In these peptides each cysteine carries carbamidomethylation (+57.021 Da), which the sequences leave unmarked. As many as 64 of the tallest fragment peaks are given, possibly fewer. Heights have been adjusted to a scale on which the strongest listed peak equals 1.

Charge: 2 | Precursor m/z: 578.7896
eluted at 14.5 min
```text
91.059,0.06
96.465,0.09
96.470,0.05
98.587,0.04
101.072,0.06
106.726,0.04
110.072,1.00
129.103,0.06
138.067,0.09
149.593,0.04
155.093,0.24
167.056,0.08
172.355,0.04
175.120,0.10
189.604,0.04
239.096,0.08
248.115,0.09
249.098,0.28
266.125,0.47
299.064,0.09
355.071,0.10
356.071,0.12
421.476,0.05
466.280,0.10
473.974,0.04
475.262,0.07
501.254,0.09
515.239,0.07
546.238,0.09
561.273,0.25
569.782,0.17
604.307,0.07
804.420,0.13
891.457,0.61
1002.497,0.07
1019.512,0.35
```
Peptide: HQSSIEQTAR [very high]
Mods: none | Chemical formula: C46H77N17O18 | Calculated mass: 1155.5632 Da | Mass error: +1.2 ppm | Matched intensity: 66% | From protein: Receptor expression-enhancing protein (WBGene00098833, A0A2A6BQD6) | Location: 152-161
Fragment matches: {"Imm-Q": 101.072, "Imm-H": 110.072, "y1": 175.120, "b2-H2O": 248.115, "b2-NH3": 249.098, "b2": 266.125, "y4": 475.262, "y9-H2O 2+": 501.254, "prec-H2O 2+": 569.782, "y5": 604.307, "y7": 804.420, "y8": 891.457, "y9-NH3": 1002.497, "y9": 1019.512}

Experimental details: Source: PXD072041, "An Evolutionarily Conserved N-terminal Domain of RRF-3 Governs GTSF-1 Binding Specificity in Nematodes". The study's record names Caenorhabditis briggsae and Pristionchus pacificus. Experimental condition: material: whole animals (gravid adults); genotype: wild type; treatment: IgG control (rabbit IgG); time: adult; extract: immunoprecipitation. The protein sample was treated with trypsin for digestion. Measured on Q Exactive Plus (HCD).